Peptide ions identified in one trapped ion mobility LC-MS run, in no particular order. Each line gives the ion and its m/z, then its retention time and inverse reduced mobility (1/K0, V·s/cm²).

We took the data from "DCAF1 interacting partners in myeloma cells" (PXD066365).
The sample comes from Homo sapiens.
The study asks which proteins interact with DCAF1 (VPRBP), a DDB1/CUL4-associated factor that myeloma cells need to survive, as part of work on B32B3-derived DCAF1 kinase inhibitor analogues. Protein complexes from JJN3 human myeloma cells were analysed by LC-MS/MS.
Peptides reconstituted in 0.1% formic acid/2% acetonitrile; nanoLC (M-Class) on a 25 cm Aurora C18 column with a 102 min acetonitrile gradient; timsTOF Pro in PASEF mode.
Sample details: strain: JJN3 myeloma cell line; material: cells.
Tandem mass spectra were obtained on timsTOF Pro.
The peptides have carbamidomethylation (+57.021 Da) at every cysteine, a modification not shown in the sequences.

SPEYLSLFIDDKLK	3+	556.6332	95.5	0.873
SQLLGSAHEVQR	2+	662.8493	38.5	1.000
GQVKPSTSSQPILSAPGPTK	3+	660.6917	49.4	0.837
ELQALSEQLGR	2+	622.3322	64.1	0.914
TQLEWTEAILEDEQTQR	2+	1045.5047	94.5	1.171
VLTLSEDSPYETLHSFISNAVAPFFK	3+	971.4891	118.0	1.049
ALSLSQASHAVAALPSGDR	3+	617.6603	75.1	0.925
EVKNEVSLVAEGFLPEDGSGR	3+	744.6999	91.1	0.903
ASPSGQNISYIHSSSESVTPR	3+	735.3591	53.0	0.957
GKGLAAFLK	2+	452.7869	54.2	0.807
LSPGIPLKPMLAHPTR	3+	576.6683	66.3	0.885
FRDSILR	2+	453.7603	41.4	0.806
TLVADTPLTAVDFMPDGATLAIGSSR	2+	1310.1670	109.2	1.368